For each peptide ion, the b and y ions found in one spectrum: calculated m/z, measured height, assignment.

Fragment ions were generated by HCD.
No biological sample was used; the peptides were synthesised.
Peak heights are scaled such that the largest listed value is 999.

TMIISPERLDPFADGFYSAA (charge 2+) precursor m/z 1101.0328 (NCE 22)
- 233.095: 93 (b2)
- 248.124: 56 (y3)
- 346.180: 391 (b3)
- 411.187: 378 (y4)
- 459.264: 296 (b4)
- 546.296: 334 (b5)
- 615.277: 96 (y6)
- 730.304: 108 (y7)
- 801.341: 183 (y8)
- 822.409: 188 (b15(2+))
- 828.389: 68 (y15(2+))
- 871.905: 88 (y16(2+))
- 895.943: 675 (b16(2+))
- 928.447: 248 (y17(2+))
- 977.474: 999 (b17(2+))
- 984.989: 77 (y18(2+))
- 1020.990: 752 (b18(2+))
- 1041.576: 107 (b9)
- 1045.463: 644 (y10)
- 1056.509: 698 (b19(2+))
- 1156.603: 734 (b10)
- 1471.761: 245 (b13)

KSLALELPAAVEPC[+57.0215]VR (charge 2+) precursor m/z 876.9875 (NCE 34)
- 175.119: 121 (y1)
- 400.255: 48 (b4)
- 513.340: 42 (b5)
- 531.271: 242 (y4)
- 642.382: 113 (b6)
- 660.313: 29 (y5)
- 755.466: 89 (b7)
- 830.419: 50 (y7)
- 901.456: 53 (y8)
- 998.509: 999 (y9)
- 1111.593: 236 (y10)
- 1240.635: 211 (y11)
- 1353.719: 160 (y12)
- 1424.757: 90 (y13)
- 1624.873: 56 (y15)

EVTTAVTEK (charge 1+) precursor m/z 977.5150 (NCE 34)
- 147.113: 194 (y1)
- 229.118: 185 (b2)
- 276.155: 174 (y2)
- 330.166: 205 (b3)
- 377.203: 999 (y3)
- 431.214: 149 (b4)
- 476.271: 598 (y4)
- 502.251: 753 (b5)
- 547.309: 396 (y5)
- 601.319: 261 (b6)
- 648.356: 286 (y6)
- 702.367: 75 (b7)
- 749.404: 332 (y7)
- 831.409: 41 (b8)
- 848.472: 47 (y8)

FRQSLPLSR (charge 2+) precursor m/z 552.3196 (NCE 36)
- 175.119: 999 (y1)
- 236.648: 38 (y4(2+))
- 304.177: 277 (b2)
- 316.679: 35 (b5(2+))
- 365.206: 209 (b6(2+))
- 432.235: 49 (b3)
- 472.288: 720 (y4)
- 478.785: 174 (y8(2+))
- 519.267: 64 (b4)
- 585.372: 238 (y5)
- 632.352: 719 (b5)
- 672.404: 544 (y6)
- 800.462: 842 (y7)
- 842.488: 261 (b7)
- 929.520: 173 (b8)

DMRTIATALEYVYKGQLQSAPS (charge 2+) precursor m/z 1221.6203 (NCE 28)
- 203.103: 110 (y2)
- 489.230: 62 (y5)
- 617.308: 96 (b5)
- 688.345: 102 (b6)
- 787.394: 83 (y8)
- 789.392: 148 (b7)
- 860.429: 135 (b8)
- 915.489: 163 (y9)
- 920.967: 70 (b16(2+))
- 973.514: 204 (b9)
- 977.509: 74 (b17(2+))
- 1041.538: 205 (b18(2+))
- 1078.553: 210 (y10)
- 1085.054: 140 (b19(2+))
- 1098.587: 64 (y20(2+))
- 1102.556: 327 (b10)
- 1120.573: 999 (b20(2+))
- 1164.107: 644 (y21(2+))
- 1169.099: 96 (b21(2+))
- 1177.621: 75 (y11)
- 1265.620: 191 (b11)
- 1340.684: 79 (y12)
- 1364.688: 359 (b12)
- 1527.751: 83 (b13)

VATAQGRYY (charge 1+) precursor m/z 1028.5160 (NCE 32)
- 272.160: 303 (b3)
- 343.198: 176 (b4)
- 345.145: 187 (y2)
- 471.256: 170 (b5)
- 558.267: 177 (y4)
- 684.379: 999 (b7)
- 686.326: 134 (y5)
- 757.363: 186 (y6)
- 847.442: 382 (b8)
- 858.410: 138 (y7)

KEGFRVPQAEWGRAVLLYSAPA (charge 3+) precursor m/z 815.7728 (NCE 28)
- 187.108: 999 (y2)
- 258.145: 57 (y3)
- 345.177: 5 (y4)
- 471.761: 5 (b8(2+))
- 507.280: 4 (b9(2+))
- 508.240: 4 (y5)
- 571.801: 10 (b10(2+))
- 618.336: 5 (b5)
- 664.841: 6 (b11(2+))
- 771.402: 12 (b13(2+))
- 816.431: 94 (y15(2+))
- 856.455: 24 (b15(2+))
- 912.997: 53 (b16(2+))
- 969.539: 121 (b17(2+))
- 1051.071: 68 (b18(2+))
- 1094.587: 61 (y20(2+))
- 1130.105: 478 (b20(2+))
- 1142.595: 4 (b10)
- 1159.108: 9 (y21(2+))